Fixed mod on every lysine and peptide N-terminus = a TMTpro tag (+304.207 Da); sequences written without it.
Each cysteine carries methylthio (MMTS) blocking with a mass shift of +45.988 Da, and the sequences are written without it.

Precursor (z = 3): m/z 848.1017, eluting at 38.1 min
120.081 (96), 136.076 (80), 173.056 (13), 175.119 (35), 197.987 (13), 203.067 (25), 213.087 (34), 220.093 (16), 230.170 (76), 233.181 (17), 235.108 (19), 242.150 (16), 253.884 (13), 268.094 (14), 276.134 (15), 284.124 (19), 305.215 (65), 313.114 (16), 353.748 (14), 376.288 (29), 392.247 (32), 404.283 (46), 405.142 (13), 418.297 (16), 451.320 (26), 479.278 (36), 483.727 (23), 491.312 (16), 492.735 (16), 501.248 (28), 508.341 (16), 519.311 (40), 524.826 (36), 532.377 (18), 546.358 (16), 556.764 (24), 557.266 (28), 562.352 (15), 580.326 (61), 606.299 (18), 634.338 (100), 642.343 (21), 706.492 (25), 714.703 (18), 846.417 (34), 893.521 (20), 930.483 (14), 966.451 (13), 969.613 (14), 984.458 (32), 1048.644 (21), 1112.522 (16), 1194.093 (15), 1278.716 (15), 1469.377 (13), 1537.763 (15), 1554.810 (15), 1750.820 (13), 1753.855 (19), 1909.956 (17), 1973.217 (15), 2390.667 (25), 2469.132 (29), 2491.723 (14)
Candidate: VDDPDAANYNDINDVKR (high)
Chemical formula: C96[13C]14H174N26[15N]4O38 | Monoisotopic mass: 2541.2956 Da | Precursor mass error: -4.9 ppm | Matched intensity: 34% | Cleavages seen: 8 of 16 | Source protein: Inorganic pyrophosphatase (PPA1, Q15181) | Protein positions: 161-177 | Protein's organism: Homo sapiens | Neutral mass: 2541.283 Da | Residues whose order the peaks leave open: P4-D5, N8-D11, I12-D14, V15-K16
Fragment annotation:
imm Y: 136.076
y1: 175.119
internal PDA: 284.124
intact tag: 305.215
y3(2+): 353.748
a1: 376.288
b1: 404.283
a2: 491.312
b2: 519.311
y6(2+): 524.826
b3: 634.338
y3: 706.492
b5: 846.417
y6: 1048.644
y10: 1554.810

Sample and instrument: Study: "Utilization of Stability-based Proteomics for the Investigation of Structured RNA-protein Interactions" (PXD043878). Sample source (organism): Homo sapiens. LNCaP nuclear lysates treated with RNA ligands; SPROX, TPP or triple helix pulldown; iFASP digestion, TMT 16-plex labelling, offline C18 cleanup; LC-MS/MS on Orbitrap Exploris 480. Recorded for this sample: strain: LNCaP; material: nuclear lysate. Digestion: trypsin. These are HCD spectra acquired on Orbitrap Exploris 480.